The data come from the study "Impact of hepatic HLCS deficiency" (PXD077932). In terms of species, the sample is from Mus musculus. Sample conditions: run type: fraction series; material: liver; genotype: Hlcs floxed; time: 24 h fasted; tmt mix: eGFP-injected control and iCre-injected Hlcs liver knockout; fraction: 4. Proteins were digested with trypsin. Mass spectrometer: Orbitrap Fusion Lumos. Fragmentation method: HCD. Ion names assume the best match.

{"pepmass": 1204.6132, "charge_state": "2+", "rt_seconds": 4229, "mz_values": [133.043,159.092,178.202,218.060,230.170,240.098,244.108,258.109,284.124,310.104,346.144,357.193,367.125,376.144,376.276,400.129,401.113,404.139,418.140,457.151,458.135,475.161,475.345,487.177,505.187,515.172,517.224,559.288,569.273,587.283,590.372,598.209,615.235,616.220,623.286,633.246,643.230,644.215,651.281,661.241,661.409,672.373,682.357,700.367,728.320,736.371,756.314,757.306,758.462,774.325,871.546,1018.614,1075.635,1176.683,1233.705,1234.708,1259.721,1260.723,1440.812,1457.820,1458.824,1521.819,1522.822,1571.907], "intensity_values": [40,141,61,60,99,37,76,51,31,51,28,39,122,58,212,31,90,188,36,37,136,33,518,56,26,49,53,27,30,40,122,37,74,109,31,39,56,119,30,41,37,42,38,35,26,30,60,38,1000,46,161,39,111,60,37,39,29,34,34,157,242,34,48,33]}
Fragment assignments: 376.276 -> y1, 475.345 -> y2, 590.372 -> y3, 661.409 -> y4, 758.462 -> y5, 871.546 -> y6, 1018.614 -> y7, 1075.635 -> y8, 1176.683 -> y9, 1521.819 -> y12, 258.109 -> b2, 418.140 -> b3, 475.161 -> b4, 661.241 -> b5, 774.325 -> b6, 1259.721 -> y10-CH4SO, 1457.820 -> y12-CH4SO, 240.098 -> b2-H2O, 400.129 -> b3-H2O, 401.113 -> b3-NH3, 457.151 -> b4-H2O, 458.135 -> b4-NH3, 643.230 -> b5-H2O, 644.215 -> b5-NH3, 756.314 -> b6-H2O, 633.246 -> a5, 218.060 -> int(C[Carbamidomethyl]G), 244.108 -> int(GW), 284.124 -> int(PAD), 346.144 -> int(PTM[Oxidation]), 357.193 -> int(GWL), 404.139 -> int(C[Carbamidomethyl]GW), 517.224 -> int(C[Carbamidomethyl]GWL), 651.281 -> int(PTM[Oxidation]TGF), 133.043 -> C(cam) immonium, 159.092 -> W immonium, 230.170 -> tag ion, 1260.723 -> y10-CH4SO isotope, 1458.824 -> y12-CH4SO isotope, 1522.822 -> y12 isotope
Best candidate: QEC[Carbamidomethyl]GWLLPTM[Oxidation]TGFLPADVK[TMT6plex] - secure
Mods: carbamidomethylation on C3, oxidation on M10 and a TMT 6/10/11-plex tag on K19 | Formula: C106[13C]4H171N24[15N]O31S2 | Calculated mass: 2407.2119 Da | Error: -0.0 ppm | Intensity explained: 80% | Backbone bonds with an ion: 15 of 18 | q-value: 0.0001 | Protein: Carboxylesterase 1F (Ces1f, Q91WU0) | Location: 352-370 | Protein's organism: Mus musculus | Precursor neutral mass: 2407.212 Da